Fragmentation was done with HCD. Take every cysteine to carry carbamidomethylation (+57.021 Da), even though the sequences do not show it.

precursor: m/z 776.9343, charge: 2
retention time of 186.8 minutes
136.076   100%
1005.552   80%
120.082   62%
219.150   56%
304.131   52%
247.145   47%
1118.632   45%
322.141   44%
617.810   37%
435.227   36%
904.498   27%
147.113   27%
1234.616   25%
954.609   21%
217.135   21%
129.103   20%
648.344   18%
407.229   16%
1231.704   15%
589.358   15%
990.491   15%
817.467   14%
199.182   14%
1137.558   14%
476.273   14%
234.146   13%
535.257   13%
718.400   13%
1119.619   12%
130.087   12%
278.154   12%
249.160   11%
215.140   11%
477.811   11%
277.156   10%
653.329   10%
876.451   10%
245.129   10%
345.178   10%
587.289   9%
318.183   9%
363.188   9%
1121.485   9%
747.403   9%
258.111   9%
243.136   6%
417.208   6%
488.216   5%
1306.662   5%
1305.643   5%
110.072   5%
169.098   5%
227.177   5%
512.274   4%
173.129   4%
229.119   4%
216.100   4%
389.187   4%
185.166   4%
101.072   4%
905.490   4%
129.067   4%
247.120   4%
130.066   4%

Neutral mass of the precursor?
1551.854 Da, found by subtracting 1.00728 from the m/z and multiplying the difference by 2.

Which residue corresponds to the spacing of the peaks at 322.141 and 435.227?
Here the gap is 113.086, a match for leucine or isoleucine (L/I) with its residue mass of 113.084.

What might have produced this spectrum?
ASYLITSVELLESK (99%)

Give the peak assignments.
136.076 = immonium Y; 1005.552 = y9; 304.131 = b3-H2O; 1118.632 = y10; 322.141 = b3; 435.227 = b4; 904.498 = y8; 147.113 = y1; 129.103 = y1-H2O; 407.229 = a4; 1231.704 = y11; 589.358 = y5; 817.467 = y7; 199.182 = internal LI-CO; 476.273 = y4; 234.146 = y2; 718.400 = y6; 130.087 = y1-NH3; 249.160 = internal YL-CO; 215.140 = internal IT; 277.156 = internal YL; 345.178 = y3-H2O; 363.188 = y3; 243.136 = internal EL; 417.208 = b4-H2O; 227.177 = internal LI; 229.119 = internal VE

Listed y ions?
y1, y2, y3, y4, y5, y6, y7, y8, y9, y10 and y11.

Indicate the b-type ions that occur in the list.
b3 and b4.

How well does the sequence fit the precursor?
+9.3 ppm, based on a calculated m/z of 776.9271.

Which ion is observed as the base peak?
You are looking at immonium Y at m/z 136.076, which corresponds to the immonium ion of tyrosine.